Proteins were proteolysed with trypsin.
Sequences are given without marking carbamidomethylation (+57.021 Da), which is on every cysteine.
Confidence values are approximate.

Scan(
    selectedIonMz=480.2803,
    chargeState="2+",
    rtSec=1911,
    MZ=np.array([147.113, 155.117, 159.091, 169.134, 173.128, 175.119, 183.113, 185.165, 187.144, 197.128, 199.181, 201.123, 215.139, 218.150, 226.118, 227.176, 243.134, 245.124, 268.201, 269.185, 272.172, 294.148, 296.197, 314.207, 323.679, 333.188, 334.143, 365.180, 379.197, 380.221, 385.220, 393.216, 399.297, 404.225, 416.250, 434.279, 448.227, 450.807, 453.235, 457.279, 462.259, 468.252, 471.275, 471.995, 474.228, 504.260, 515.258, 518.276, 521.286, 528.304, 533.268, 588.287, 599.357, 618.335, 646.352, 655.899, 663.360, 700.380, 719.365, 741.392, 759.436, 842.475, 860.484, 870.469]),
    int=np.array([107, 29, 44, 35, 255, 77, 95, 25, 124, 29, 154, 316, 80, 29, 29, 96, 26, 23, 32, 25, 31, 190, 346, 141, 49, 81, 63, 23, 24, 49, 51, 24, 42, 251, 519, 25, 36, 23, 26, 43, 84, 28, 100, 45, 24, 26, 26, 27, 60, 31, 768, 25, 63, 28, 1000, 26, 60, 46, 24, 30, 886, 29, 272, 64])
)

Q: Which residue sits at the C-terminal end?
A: It is arginine (R).

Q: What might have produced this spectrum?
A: {"VTILEAASR": 0.99}

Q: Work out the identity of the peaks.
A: y1 +R 175.119, y3 +AS 333.188, y4 +A 404.225, y5 +E 533.268, y6 +L 646.352, y6++ 323.679, y7 +I 759.436, y7++ 380.221, y8 +T 860.484, b2 +VT 201.123, b3 +I 314.207, y2-NH3 245.124, y5-H2O 515.258, y8-H2O 842.475, b2-H2O 183.113, b3-H2O 296.197, a2 173.128, precursor-H2O++ 471.275, internal TI-CO 187.144, internal TI-H2O 197.128, internal IL-CO 199.181, internal TI 215.139, internal IL 227.176, internal LE 243.134